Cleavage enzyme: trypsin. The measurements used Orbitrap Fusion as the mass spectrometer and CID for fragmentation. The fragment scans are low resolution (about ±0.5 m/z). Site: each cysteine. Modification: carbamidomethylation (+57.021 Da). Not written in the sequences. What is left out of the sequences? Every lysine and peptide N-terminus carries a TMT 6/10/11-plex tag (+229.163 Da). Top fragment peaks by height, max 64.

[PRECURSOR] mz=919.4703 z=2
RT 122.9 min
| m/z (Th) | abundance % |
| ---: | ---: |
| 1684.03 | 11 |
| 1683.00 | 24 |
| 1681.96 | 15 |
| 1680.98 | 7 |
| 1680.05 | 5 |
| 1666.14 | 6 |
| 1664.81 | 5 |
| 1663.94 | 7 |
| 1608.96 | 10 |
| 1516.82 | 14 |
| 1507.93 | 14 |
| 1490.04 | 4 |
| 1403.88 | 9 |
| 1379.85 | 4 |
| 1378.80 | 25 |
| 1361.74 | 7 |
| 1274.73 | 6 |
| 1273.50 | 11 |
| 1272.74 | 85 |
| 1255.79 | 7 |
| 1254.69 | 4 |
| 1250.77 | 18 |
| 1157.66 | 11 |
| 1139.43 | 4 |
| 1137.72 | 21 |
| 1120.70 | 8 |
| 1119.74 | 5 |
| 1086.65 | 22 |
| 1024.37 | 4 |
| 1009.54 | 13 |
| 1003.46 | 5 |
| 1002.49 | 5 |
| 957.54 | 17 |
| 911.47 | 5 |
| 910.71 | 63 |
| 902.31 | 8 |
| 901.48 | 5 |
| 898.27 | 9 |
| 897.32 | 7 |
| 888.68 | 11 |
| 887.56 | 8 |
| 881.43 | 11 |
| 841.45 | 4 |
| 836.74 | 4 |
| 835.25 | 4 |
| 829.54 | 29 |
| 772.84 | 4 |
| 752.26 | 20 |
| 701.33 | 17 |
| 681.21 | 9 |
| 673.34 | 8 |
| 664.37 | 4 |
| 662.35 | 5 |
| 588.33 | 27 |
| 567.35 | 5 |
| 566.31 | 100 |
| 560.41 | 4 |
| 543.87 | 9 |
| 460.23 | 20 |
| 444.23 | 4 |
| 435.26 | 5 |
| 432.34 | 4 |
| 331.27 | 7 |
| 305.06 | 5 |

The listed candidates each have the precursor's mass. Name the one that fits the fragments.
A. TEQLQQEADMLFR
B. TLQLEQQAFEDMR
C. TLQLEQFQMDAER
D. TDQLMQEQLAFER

TEQLQQEADMLFR (A).

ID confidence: 0.99
Fragment annotation: y4 at 566.31 | b9 at 1272.74 | parent-H2O++ at 910.71 | b5 at 829.54 | b3 at 588.33 | y11 at 1378.80 | b7 at 1086.65 | y9 at 1137.72 | b2 at 460.23 | y6 at 752.26 | y10 at 1250.77 | b6 at 957.54 | b4 at 701.33 | y12 at 1507.93 | b11 at 1516.82 | y8 at 1009.54 | b8 at 1157.66 | y7 at 881.43 | b10 at 1403.88 | y5 at 681.21 | a4 at 673.34 | y9-NH3 at 1120.70 | b12 at 1663.94 | b9-NH3 at 1255.79 | y11-NH3 at 1361.74 | b1 at 331.27 | y9-H2O at 1119.74 | y4 iso1 at 567.35 | b12 iso1 at 1664.81 | y3 at 435.26 | b9-H2O at 1254.69 | a3 at 560.41 | a2 at 432.34 | y11 iso1 at 1379.85 | y5-NH3 at 664.37